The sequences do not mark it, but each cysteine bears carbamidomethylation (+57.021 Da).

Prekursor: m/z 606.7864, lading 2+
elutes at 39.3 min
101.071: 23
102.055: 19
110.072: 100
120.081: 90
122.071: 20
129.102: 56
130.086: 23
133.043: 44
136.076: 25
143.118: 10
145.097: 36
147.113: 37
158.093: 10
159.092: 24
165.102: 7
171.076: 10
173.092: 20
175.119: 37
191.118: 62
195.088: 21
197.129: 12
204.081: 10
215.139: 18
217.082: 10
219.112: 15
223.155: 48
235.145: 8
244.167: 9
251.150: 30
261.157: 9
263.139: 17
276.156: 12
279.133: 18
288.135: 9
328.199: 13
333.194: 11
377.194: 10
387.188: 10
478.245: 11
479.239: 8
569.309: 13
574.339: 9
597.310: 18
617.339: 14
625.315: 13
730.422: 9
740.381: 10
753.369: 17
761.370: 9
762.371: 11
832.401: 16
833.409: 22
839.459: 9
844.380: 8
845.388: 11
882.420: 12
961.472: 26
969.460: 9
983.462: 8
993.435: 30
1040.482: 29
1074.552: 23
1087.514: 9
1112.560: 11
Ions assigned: 175.119 y1, 377.194 y3, 478.245 y4, 625.315 y5, 753.369 y6, 882.420 y7, 983.462 y8, 1040.482 y9, 173.092 b2, 158.093 y1-NH3, 145.097 a2, 101.071 immonium Q, 102.055 immonium E, 120.081 immonium F
First choice: TAGTEQFTAMR
Confidence: 99%
Calculated monoisotopic mass: 1211.5605 Da
Mass error: -1.8 ppm
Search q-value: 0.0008
Measured neutral mass: 1211.558 Da
Order not fixed by the main ion series: T1-A2, A9-M10

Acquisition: Sample source (organism): Homo sapiens. Sample conditions: material: tumor tissue; clinical group: papillary craniopharyngioma. Digestion was done with trypsin. The instrument in this experiment was Q Exactive Plus; ions were fragmented by HCD.